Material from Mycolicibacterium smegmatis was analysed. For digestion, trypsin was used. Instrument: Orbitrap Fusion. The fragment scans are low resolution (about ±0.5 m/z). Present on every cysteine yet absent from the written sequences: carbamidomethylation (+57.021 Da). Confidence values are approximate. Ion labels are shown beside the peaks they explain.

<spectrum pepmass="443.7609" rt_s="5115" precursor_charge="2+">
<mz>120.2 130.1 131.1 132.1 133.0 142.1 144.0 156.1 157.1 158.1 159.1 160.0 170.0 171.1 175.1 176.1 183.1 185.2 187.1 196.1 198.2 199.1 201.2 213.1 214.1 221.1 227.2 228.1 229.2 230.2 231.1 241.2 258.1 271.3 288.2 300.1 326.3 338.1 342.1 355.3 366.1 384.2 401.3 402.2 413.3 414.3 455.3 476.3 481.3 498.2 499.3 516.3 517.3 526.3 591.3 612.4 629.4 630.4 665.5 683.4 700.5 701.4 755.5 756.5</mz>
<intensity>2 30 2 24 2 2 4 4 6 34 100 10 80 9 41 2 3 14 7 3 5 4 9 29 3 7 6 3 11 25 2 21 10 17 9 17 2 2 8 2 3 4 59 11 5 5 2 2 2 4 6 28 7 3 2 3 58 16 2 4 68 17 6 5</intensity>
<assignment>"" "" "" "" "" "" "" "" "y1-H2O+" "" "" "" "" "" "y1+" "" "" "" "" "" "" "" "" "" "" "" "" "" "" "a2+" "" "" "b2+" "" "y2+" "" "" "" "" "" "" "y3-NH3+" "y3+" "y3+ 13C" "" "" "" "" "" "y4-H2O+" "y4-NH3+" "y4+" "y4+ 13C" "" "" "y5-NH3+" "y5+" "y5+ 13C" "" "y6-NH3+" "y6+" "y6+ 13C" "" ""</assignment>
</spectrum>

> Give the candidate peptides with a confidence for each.
#1 WALDLLR, 0.99

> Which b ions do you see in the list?
b2.

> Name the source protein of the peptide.
Metallophosphoesterase (MSMEI_2584, I7G0F5), residues 58 to 64.

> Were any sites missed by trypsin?
No, none.